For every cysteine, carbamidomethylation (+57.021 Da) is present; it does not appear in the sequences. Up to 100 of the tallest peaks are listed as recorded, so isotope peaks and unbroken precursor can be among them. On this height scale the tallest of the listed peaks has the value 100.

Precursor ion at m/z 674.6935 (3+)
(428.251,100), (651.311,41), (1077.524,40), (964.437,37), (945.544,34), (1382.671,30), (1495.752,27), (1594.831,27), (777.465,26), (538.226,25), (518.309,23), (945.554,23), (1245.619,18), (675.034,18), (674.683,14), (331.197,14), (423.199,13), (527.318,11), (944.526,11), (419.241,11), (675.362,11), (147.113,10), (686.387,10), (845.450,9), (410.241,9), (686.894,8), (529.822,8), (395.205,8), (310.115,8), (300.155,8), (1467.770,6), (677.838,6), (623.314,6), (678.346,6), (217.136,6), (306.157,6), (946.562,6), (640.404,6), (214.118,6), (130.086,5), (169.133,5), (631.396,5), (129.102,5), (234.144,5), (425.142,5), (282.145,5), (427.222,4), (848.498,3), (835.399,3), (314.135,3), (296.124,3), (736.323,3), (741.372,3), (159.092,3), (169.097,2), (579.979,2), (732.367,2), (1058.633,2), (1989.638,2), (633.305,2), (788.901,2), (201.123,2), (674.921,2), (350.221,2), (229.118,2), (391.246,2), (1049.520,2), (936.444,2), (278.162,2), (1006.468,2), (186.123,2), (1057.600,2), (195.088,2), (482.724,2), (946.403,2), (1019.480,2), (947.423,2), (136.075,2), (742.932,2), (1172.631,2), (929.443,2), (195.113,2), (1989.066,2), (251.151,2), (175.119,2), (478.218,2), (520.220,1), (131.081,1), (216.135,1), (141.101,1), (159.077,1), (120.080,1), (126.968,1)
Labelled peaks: 147.113 y1, 234.144 y2, 331.197 y3, 428.251 y4, 527.318 y5, 640.404 y6, 777.465 y7, 848.498 y8, 945.554 y9, 1058.633 y10, 529.822 y10^2+, 686.387 y13^2+, 742.932 y14^2+, 229.118 b2, 423.199 b4, 538.226 b5, 651.311 b6, 835.399 b8, 964.437 b9, 482.724 b9^2+, 1077.524 b10, 1245.619 b12, 623.314 b12^2+, 1382.671 b13, 1495.752 b14, 1594.831 b15, 129.102 y1-H2O, 130.086 y1-NH3, 216.135 y2-H2O, 410.241 y4-H2O, 520.220 b5-H2O, 633.305 b6-H2O, 201.123 a2, 395.205 a4, 936.444 a9, 1467.770 a14, 141.101 internal-PA-CO, 169.097 internal-PA, 195.088 internal-GH, 195.113 internal-PP, 251.151 internal-HL, 282.145 internal-PPS, 296.124 internal-PSE-H2O, 306.157 internal-PAH, 310.115 internal-DGH, 314.135 internal-PSE, 350.221 internal-HLV, 419.241 internal-LPAH, 425.142 internal-DGHD, 427.222 internal-LPSE, 518.309 internal-PAHLV, 686.894 y13^2+ M+1, 946.562 y9 M+1
Candidate peptides:
  IDGHDLPSELPAHLVPPSK 0.99
Elemental formula: C91H144N24O28; Calculated mass: 2021.0582 Da; Mass error: +0.2 ppm; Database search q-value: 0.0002; Organism: Trichoplusia ni

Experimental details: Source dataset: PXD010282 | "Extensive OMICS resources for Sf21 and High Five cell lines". Species in the dataset: Spodoptera frugiperda and Trichoplusia ni. Proteolytic enzyme: trypsin. Charge deconvolution was applied to those fragments whose charge was readable.